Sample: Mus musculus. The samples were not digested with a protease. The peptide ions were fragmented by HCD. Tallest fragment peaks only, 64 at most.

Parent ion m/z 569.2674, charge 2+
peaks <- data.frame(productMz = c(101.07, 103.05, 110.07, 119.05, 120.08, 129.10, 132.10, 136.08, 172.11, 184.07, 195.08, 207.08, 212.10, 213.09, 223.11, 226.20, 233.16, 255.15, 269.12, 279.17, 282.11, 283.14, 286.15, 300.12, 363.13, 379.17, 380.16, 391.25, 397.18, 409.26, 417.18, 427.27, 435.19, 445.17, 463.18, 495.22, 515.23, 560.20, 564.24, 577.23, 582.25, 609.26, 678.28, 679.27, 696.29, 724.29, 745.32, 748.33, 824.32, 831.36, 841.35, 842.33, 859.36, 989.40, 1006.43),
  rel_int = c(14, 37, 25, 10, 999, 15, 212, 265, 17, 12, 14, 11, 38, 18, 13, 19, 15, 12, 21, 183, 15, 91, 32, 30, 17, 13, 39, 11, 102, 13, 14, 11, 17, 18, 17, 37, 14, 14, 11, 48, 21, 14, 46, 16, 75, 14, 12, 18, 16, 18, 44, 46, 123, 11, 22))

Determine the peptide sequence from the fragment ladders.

The precursor at m/z 569.2674, charge 2+, has a neutral mass of 1136.520 Da.

b series, N-terminal end first, starting from the mass of a proton (1.007):
b2 212.10: +211.09 = a gap that may be N + P (this step gives no order)
b3 269.12: +57.02 = G
b4 397.18: +128.06 = Q
b6 609.26: +212.08 = a gap that may be D + P (this step gives no order)
b7 696.29: +87.03 = S
b8 859.36: +163.07 = Y
b9 1006.43: +147.07 = F
The last b ion falls 113.09 short of MH+ minus water, which corresponds to L/I

Putting the steps together: <211.09>GQ<212.08>SYFL. This is not a full sequence. L is written for L/I.

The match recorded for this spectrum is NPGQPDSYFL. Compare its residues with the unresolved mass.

NP weighs 211.096, for the gap of 211.09.
PD weighs 212.080, for the gap of 212.08.
Calculated mass 1136.514 Da; observed 1136.520 Da.

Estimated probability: 0.99
Identified fragments: 120.08 is imm F; 136.08 is imm Y; 132.10 is y(1); 279.17 is y(2); 859.36 is b(8); 397.18 is b(4); 283.14 is int. PGQ; 696.29 is b(7); 678.28 is b(7)-H2O; 842.33 is b(8)-NH3; 841.35 is b(8)-H2O; 380.16 is b(4)-NH3; 212.10 is b(2); 495.22 is int. PGQPD; 300.12 is int. PDS; 1006.43 is b(9); 269.12 is b(3); 582.25 is int. PGQPDS; 213.09 is int. PD; 831.36 is a(8); 463.18 is int. PDSY; 679.27 is b(7)-NH3; 282.11 is int. PDS-H2O; 101.07 is imm Q; 609.26 is b(6); 195.08 is b(2)-NH3; 379.17 is b(4)-H2O; 989.40 is b(9)-NH3